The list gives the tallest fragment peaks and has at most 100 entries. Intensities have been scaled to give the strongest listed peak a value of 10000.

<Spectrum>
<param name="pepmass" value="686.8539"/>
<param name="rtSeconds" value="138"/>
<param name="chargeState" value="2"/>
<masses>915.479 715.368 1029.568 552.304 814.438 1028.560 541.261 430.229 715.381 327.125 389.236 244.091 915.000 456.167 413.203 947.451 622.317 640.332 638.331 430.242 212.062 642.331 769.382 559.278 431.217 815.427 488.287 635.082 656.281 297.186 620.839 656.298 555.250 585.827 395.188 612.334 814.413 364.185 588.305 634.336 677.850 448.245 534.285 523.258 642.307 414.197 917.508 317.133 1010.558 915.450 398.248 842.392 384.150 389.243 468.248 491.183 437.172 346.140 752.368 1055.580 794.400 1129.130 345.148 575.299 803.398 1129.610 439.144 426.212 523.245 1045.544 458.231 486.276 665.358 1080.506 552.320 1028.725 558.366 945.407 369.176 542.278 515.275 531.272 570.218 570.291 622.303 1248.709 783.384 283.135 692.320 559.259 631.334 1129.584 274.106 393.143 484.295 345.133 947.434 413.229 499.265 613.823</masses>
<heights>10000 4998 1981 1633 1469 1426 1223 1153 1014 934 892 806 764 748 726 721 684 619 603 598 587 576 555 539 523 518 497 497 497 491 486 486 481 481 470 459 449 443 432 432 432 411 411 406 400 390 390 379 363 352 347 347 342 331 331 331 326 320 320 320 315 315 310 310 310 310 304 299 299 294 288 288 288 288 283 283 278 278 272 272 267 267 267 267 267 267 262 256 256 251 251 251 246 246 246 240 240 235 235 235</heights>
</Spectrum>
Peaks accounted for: 389.236 = y3, 552.304 = y4, 715.368 = y5, 814.438 = y6, 915.479 = y7, 1028.560 = y8, 1129.610 = y9, 244.091 = b3, 458.231 = b5, 559.278 = b6, 534.285 = y4-18, 1010.558 = y8-18, 613.823 = y10-18^2, 642.331 = y11-18^2, 327.125 = b4-18, 541.261 = b6-18, 640.332 = b7-18, 803.398 = b8-18, 430.229 = a5, 677.850 = prec-18^2, 274.106 = internal GDT, 364.185 = internal TVY, 431.217 = internal DTIT
Best match: AGDTITVYYEIK, 99%
Mods: none
Molecular formula: C63H97N13O21
Theoretical neutral mass: 1371.6922 Da
Matched intensity: 49%
Backbone bonds with an ion: 7 of 11
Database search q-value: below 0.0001
Organism: Chryseobacterium nematophagum
Neutral mass: 1371.693 Da
Stretches of unproven order: A1-D3, E10-K12

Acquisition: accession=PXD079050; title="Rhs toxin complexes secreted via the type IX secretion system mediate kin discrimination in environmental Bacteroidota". This sample is of Chryseobacterium nematophagum origin. Conditions of this sample: material: culture supernatant (secreted proteins); time: overnight culture; extract: TCA precipitation. Proteolysis was carried out with trypsin. Measured on timsTOF HT.